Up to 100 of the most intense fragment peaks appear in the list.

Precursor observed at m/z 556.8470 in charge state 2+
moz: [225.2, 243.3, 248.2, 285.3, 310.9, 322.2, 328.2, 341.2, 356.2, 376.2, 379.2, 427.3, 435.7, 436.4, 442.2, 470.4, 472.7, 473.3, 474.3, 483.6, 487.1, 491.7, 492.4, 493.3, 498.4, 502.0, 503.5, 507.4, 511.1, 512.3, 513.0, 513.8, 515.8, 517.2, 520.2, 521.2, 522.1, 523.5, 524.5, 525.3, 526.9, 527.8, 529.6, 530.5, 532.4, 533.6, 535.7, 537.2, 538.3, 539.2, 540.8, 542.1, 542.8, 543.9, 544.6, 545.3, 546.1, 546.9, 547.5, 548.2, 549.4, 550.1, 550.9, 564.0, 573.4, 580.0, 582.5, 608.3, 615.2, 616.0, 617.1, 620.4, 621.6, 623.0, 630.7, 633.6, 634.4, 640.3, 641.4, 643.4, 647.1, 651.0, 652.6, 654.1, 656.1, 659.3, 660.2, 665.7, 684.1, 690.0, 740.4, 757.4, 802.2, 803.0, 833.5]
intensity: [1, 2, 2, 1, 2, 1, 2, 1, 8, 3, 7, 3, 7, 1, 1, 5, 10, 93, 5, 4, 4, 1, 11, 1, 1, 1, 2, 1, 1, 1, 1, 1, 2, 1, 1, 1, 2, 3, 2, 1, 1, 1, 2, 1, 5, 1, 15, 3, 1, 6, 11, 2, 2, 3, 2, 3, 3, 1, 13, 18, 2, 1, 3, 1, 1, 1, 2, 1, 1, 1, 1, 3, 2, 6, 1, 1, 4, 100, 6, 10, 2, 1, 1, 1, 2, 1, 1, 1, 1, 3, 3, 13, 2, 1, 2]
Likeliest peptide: [Acetyl]-SLLNK[Acetyl]PK[TMT6plex] - 99%
Modified residues: acetylation on the N-terminus, acetylation on K5 and a TMT 6/10/11-plex tag on K7
Chemical formula: C48[13C]4H90N11[15N]O14
Theoretical neutral mass: 1111.6804 Da
Matched intensity: 57%
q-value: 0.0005
Source protein: Small nuclear ribonucleoprotein Sm D2 (SNRPD2, P62316)
Species: Homo sapiens
Order taken from the database: none
Peak identities:
356.2 b3
376.2 y1
379.2 y4++
473.3 y2
474.3 y2 13C
492.4 y6++
547.5 parent-H2O++
640.3 b5
641.4 b5 13C
643.4 y3
740.4 y4-NH3
757.4 y4

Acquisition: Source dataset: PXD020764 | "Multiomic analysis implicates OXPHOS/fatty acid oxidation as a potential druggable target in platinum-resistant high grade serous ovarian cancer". Sample source (organism): Homo sapiens. Experimental condition: material: cells; health: high grade serous ovarian cancer; extract: acetyl-lysine peptide enrichment (acetylome); multiplexed conditions: cell line pairs (platinum-sensitive and resistant), carboplatin 8 h, 24 h or vehicle, plus bridge channel. The protease here was trypsin. Acquisition details: instrument Orbitrap Fusion, fragmentation CID. Fragment tolerance: 0.5 m/z.